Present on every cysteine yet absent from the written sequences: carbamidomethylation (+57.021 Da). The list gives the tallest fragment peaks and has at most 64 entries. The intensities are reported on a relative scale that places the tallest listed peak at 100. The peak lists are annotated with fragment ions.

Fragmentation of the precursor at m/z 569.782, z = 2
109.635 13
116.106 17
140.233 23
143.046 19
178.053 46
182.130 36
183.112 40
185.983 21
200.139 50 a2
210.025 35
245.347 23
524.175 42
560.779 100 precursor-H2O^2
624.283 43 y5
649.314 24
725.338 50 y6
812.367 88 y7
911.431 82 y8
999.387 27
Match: QVVSTSCMVK
Certainty: 0.90
Other possibilities: none
Modified residues: only the fixed ones | Formula: C46H83N13O16S2 | Theoretical neutral mass: 1137.5522 Da | Explained intensity: 53% | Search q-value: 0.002 | Order not shown by the fragments: Q1-V2, S6-K10

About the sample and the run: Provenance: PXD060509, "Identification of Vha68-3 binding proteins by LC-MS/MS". The sample analysed here came from Drosophila melanogaster. The protease here was trypsin. Instrument of acquisition: Orbitrap Fusion Lumos. Multiply charged fragments may be listed at their singly charged m/z, since the data were charge-deconvoluted.